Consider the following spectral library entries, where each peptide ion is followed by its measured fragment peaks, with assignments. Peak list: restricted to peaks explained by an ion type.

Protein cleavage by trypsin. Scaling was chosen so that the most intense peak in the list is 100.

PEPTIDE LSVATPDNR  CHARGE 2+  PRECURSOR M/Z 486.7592
175.119 5 y1
201.123 9 b2
251.124 2 y4^2
282.181 7 b3-H2O
289.162 21 y2
386.183 100 y3-H2O
484.219 4 y4-NH3
501.243 21 y4
602.294 21 y5
655.317 4 y6-H2O
673.327 39 y6
772.390 18 y7
841.414 4 y8-H2O
859.428 18 y8
Conf.: 0.99

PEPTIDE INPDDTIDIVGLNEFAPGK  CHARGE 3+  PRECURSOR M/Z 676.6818
102.055 18 immonium E
120.081 45 immonium F
147.112 16 y1
204.134 20 y2
228.134 26 b2
301.187 100 y3
328.114 19 int. PDD
372.223 25 y4
429.161 17 int. PDDT
542.249 25 int. PDDTI
639.264 22 b6-NH3
657.272 69 int. PDDTID
752.348 11 b7-NH3
762.380 21 y7
866.390 9 b8-H2O
884.399 30 b8
932.485 46 y9
1031.552 14 y10
Conf.: 0.99